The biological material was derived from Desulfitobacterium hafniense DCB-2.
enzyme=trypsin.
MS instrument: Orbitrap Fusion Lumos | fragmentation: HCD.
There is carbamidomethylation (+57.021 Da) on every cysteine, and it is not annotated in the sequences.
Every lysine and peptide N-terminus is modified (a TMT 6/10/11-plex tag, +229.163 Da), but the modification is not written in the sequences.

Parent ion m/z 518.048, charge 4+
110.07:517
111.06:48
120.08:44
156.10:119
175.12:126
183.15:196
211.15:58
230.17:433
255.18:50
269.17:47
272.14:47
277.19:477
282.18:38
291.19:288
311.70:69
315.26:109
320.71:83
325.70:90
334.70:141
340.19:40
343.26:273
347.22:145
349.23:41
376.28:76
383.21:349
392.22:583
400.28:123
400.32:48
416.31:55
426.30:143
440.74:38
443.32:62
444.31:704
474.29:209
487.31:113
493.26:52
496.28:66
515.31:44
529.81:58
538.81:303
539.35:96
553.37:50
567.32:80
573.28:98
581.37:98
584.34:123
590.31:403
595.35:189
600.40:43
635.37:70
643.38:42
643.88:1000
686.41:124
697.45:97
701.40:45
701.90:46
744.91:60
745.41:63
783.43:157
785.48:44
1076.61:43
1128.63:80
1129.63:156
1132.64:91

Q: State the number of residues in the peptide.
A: 14 residues.

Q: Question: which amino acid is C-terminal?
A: Residue: arginine (R).

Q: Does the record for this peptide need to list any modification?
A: None.

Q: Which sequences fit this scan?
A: ITHSDPIEKPGFNR - 0.99

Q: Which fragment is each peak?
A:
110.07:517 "Imm-H"
111.06:48 "?"
120.08:44 "Imm-F"
156.10:119 "?"
175.12:126 "y1"
183.15:196 "int(PI-28)"
211.15:58 "int(PI)"
230.17:433 "intact tag"
255.18:50 "?"
269.17:47 "?"
272.14:47 "y2-17"
277.19:477 "?"
282.18:38 "b3-18^2"
291.19:288 "b3^2"
311.70:69 "?"
315.26:109 "a1"
320.71:83 "?"
325.70:90 "b4-18^2"
334.70:141 "b4^2"
340.19:40 "int(PIE)"
343.26:273 "b1"
347.22:145 "?"
349.23:41 "?"
376.28:76 "?"
383.21:349 "b5-18^2"
392.22:583 "b5^2"
400.28:123 "?"
400.32:48 "?"
416.31:55 "a2"
426.30:143 "b2-18"
440.74:38 "b6^2"
443.32:62 "?"
444.31:704 "b2"
474.29:209 "y6^2"
487.31:113 "int(EK)"
493.26:52 "y4"
496.28:66 "?"
515.31:44 "?"
529.81:58 "y7-18^2"
538.81:303 "y7^2"
539.35:96 "?"
553.37:50 "a3"
567.32:80 "?"
573.28:98 "y5-17"
581.37:98 "b3"
584.34:123 "?"
590.31:403 "y5"
595.35:189 "y8^2"
600.40:43 "int(IEK)"
635.37:70 "y9-17^2"
643.38:42 "?"
643.88:1000 "y9^2"
686.41:124 "?"
697.45:97 "int(PIEK)"
701.40:45 "y10^2"
701.90:46 "y10^2 iso1"
744.91:60 "y11^2"
745.41:63 "y11^2 iso1"
783.43:157 "b5"
785.48:44 "?"
1076.61:43 "y7"
1128.63:80 "?"
1129.63:156 "?"
1132.64:91 "?"

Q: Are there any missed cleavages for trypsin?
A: There are none.

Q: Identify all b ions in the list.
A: b1, b2, b3, b4, b5 and b6.

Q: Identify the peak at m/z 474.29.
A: m/z 474.29 represents y6^2, namely the last 6 residues (KPGFNR), charge 2+.

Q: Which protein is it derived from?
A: Uracil-xanthine permease (Dhaf_3856, B8FS84), residues 253 to 266.